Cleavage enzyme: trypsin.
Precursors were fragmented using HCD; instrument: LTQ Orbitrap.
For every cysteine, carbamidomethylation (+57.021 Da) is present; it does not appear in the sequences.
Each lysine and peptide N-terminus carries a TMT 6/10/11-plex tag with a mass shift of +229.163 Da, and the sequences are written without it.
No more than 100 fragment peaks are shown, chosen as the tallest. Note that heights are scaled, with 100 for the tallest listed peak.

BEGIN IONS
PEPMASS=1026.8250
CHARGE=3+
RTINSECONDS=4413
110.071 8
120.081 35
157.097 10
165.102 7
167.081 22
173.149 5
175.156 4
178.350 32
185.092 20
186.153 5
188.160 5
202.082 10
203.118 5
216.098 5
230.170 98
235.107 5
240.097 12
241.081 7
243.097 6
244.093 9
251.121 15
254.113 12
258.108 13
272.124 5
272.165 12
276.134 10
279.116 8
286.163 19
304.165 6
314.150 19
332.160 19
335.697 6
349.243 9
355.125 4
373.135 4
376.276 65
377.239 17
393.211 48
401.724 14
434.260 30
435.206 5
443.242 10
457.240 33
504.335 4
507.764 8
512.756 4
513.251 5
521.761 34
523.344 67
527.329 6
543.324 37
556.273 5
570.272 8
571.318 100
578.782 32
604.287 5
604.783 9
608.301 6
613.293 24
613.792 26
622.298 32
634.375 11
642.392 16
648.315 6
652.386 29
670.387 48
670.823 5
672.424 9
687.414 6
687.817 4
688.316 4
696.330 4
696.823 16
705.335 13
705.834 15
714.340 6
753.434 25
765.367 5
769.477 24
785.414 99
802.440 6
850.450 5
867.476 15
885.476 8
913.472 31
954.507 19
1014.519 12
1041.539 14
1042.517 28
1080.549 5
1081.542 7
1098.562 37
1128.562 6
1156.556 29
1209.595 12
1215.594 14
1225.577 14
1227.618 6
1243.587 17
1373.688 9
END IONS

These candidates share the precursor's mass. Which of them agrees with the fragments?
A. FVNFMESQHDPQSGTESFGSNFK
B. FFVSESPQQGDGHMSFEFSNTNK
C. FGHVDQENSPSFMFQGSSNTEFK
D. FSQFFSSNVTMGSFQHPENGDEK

FGHVDQENSPSFMFQGSSNTEFK, candidate C. b and y ion matches: 3 for A, 2 for B, 27 for C and 2 for D.

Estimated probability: 99%
Explained peaks:
imm H 110.071
imm F 120.081
int SP-CO 157.097
int SP-H2O 167.081
int SP 185.092
int NS 202.082
int NT 216.098
intact tag 230.170
int SF 235.107
int QE-H2O 240.097
int DQ 244.093
int FM-CO 251.121
int SPS-H2O 254.113
int QE 258.108
int SPS 272.124
int FQ 276.134
int FM 279.116
b3^2+ 286.163
int PSF-H2O 314.150
int PSF 332.160
b4^2+ 335.697
a1 349.243
int DQE-H2O 355.125
int DQE 373.135
y1 376.276
b1 377.239
b5^2+ 393.211
b2 434.260
b6^2+ 457.240
b7-H2O^2+ 512.756
b7-NH3^2+ 513.251
b7^2+ 521.761
y2 523.344
a3 543.324
b8-NH3^2+ 570.272
b3 571.318
b8^2+ 578.782
b9-H2O^2+ 613.293
b9-H2O^2+ iso1 613.792
b9^2+ 622.298
y3-H2O 634.375
a4 642.392
y3 652.386
b4 670.387
b10^2+ 670.823
b11-H2O^2+ 705.335
b11-NH3^2+ 705.834
b11^2+ 714.340
y4 753.434
b5 785.414
y5-NH3 850.450
y5 867.476
a6 885.476
b6 913.472
y6 954.507
a7 1014.519
y7 1041.539
b7 1042.517
y8-H2O 1080.549
y8-NH3 1081.542
y8 1098.562
a8 1128.562
b8 1156.556
y9-NH3 1209.595
a9 1215.594
b9-H2O 1225.577
b9 1243.587
y10 1373.688